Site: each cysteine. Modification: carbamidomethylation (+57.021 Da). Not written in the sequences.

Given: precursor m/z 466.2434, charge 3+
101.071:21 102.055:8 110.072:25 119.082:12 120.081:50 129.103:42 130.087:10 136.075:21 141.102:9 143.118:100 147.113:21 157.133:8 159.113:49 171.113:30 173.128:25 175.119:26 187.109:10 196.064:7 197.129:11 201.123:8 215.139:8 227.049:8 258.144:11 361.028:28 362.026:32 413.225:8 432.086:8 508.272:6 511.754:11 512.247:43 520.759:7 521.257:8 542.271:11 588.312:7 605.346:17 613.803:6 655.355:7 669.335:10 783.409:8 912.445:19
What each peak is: y1 175.12, y3 413.23, y4 542.27, y5 655.36, y6 783.41, y7 912.45, y8²⁺ 520.76, y10²⁺ 613.80, b2 171.11, b3 258.14, y8-H2O²⁺ 511.75, y8-NH3²⁺ 512.25, a2 143.12, internal SV-CO 159.11, internal LS-CO 173.13, internal SV 187.11, internal LS 201.12, immonium Q 101.07, immonium E 102.06, immonium H 110.07, y8²⁺ iso1 521.26
Interpretation: GLSVQEQLEHTR
Estimated confidence: high, 99%
Elemental formula: C58H97N19O21
Precursor error: -1.6 ppm
Backbone bonds with an ion: 9 of 11
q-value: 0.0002
Protein match: Chromodomain-helicase-DNA-binding protein 2 (Chd2, E9PZM4)

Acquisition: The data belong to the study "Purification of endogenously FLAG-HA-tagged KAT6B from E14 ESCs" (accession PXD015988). organism=Mus musculus. Experimental condition: strain: E14 embryonic stem cells; material: nuclear extract; genotype: endogenous N-terminal FLAG-HA-tagged Kat6b; treatment: FLAG affinity purification, bait KAT6B; extract: anti-FLAG pull-down eluate, in-gel trypsin digest. Protein digestion was performed with trypsin. The mass spectrometer used was Orbitrap Fusion Lumos, with HCD as the fragmentation method.